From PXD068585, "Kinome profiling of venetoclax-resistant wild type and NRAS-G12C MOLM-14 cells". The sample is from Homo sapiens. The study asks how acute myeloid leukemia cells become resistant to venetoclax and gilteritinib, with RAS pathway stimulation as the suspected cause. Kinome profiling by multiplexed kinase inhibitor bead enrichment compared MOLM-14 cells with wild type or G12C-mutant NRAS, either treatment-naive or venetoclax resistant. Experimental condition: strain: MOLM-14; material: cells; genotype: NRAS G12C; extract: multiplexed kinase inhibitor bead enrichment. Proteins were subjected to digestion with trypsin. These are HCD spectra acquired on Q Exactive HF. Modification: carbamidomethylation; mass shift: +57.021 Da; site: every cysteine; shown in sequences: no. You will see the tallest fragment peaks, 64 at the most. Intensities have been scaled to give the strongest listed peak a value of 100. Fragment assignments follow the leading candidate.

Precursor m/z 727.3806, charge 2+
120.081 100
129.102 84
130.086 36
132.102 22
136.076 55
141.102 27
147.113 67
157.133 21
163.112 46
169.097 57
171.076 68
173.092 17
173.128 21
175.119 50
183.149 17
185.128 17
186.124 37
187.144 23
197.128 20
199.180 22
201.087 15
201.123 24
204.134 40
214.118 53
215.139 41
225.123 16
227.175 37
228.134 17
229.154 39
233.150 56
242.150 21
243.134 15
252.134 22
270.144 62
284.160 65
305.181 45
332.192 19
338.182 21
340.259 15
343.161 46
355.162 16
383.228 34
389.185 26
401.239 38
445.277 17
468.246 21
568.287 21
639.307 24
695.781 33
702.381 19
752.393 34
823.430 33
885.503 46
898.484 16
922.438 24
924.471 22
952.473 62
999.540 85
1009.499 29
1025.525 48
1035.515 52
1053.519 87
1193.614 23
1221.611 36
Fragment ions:
- 132.10: y1
- 215.14: y2-H2O
- 233.15: y2
- 252.13: internal TPA-H2O
- 270.14: internal TPA
- 383.23: y4-H2O
- 401.24: y4
- 639.31: b5
- 752.39: b6
- 823.43: b7
- 952.47: b8
- 1025.53: a9
- 1035.52: b9-H2O
- 1053.52: b9
- 1193.61: a11
- 1221.61: b11
Suggested sequence: [Gln->pyro-Glu]-QRLEEIAETPATI
Probability correct: 98%
Elemental formula: C63H104N16O23; Explained intensity: 29%; Bonds covered: 7 of 12; Protein: Ras association domain-containing protein 2 (RASSF2, P50749); Protein positions: 314-326; Species: Homo sapiens; Neutral mass: 1452.747 Da